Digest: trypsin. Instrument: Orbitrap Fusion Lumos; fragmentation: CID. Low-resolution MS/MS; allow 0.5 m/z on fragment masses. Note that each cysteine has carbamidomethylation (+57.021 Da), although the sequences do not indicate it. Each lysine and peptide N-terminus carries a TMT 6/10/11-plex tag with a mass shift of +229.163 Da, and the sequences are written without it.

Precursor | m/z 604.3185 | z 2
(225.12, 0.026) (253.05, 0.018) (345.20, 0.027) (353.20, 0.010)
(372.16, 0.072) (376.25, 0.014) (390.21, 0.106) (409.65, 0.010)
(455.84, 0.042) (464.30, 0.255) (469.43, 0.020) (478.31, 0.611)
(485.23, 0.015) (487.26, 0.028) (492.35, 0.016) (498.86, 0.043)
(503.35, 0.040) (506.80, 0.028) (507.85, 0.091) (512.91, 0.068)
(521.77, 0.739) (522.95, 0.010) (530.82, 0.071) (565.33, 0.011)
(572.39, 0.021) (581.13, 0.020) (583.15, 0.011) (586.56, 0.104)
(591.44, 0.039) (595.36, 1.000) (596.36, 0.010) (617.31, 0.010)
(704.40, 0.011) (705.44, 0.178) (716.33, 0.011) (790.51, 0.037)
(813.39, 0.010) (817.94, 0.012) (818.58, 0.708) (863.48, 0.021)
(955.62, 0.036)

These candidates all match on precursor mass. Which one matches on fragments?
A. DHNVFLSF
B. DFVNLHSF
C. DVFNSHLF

B

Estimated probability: 99%
Fragment ions: parent-H2O++ (595.36), b7++ (521.77), b5 (818.58), b6++ (478.31), a2 (464.30), b4 (705.44), y3 (390.21), y3-H2O (372.16), y4 (503.35), b3 (591.44), a5 (790.51), b6 (955.62), b1 (345.20), y7 (863.48), b2 (492.35)